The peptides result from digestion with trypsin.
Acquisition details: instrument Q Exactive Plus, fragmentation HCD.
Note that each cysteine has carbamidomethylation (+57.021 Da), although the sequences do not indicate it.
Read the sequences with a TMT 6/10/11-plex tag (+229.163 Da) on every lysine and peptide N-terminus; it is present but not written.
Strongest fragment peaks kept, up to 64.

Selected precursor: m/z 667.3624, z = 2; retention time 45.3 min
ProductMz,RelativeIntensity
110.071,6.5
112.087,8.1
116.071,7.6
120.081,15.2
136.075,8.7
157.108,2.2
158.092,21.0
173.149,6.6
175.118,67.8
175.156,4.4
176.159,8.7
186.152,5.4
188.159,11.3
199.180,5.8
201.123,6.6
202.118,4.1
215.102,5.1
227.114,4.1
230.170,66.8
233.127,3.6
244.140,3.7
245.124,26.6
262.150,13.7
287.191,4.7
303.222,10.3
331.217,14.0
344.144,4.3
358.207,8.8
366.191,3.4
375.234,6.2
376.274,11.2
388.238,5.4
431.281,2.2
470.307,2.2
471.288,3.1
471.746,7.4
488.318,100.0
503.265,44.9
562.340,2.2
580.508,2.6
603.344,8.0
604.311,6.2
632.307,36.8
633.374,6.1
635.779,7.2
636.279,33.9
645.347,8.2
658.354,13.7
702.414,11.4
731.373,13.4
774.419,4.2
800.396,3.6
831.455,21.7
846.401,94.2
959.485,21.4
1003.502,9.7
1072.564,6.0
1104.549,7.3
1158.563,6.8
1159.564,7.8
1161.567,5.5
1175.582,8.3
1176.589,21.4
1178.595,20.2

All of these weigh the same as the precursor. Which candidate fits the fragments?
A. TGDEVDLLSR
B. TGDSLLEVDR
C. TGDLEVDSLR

Candidate A: TGDEVDLLSR. Matched b and y ions per candidate: 16 for A, 6 for B and 8 for C.

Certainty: 99%
Peak assignments: 175.118 y1; 262.150 y2; 375.234 y3; 488.318 y4; 603.344 y5; 702.414 y6; 831.455 y7; 1003.502 y9; 331.217 b1; 388.238 b2; 503.265 b3; 632.307 b4; 731.373 b5; 846.401 b6; 959.485 b7; 1072.564 b8; 157.108 y1-H2O; 158.092 y1-NH3; 244.140 y2-H2O; 245.124 y2-NH3; 358.207 y3-NH3; 470.307 y4-H2O; 471.288 y4-NH3; 303.222 a1; 604.311 a4; 658.354 p-H2O^2; 201.123 internal LS; 215.102 internal VD; 344.144 internal DEV; 112.087 imm(R-NH3); 230.170 intact tag